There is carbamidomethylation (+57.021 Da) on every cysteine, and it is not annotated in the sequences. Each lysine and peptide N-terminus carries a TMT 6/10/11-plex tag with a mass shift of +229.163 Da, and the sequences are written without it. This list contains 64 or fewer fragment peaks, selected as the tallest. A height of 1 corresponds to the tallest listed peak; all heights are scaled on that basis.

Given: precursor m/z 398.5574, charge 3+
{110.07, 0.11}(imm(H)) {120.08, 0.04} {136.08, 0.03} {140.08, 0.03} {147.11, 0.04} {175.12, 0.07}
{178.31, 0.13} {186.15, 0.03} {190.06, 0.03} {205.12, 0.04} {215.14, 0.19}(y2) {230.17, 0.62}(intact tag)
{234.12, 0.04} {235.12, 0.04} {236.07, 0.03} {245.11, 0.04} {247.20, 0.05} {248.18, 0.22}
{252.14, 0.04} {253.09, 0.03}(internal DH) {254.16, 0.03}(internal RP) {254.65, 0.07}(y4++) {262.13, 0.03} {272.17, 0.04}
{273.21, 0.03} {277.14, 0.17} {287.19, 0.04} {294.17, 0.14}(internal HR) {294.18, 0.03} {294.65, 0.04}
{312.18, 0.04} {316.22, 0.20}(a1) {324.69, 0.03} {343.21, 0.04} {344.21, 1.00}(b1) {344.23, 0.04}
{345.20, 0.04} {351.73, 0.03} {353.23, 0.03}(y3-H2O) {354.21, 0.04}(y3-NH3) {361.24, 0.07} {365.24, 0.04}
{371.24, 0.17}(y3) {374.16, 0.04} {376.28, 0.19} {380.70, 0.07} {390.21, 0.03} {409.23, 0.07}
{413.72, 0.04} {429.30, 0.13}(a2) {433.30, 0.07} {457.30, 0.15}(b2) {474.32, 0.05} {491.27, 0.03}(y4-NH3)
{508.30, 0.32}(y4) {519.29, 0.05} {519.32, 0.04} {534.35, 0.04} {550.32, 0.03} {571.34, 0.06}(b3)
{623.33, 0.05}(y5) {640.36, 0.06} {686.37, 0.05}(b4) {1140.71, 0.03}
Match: NINDHRPV
Conf.: 99%
PTMs: only the fixed ones | Calculated monoisotopic mass: 1192.6516 Da | Matched intensity: 59% | Cleavages seen: 6 of 7 | Protein: Cadherin-related family member 2 (Cdhr2, E9Q7P9) | Organism: Mus musculus | Termini: one end was not made by the enzyme | Order not shown by the fragments: P7-V8

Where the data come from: Biological source: Mus musculus. Experimental condition: material: jejunal tissue. Enzyme used for proteolysis: trypsin. Instrument used: Orbitrap Fusion Lumos. Fragmentation used: HCD.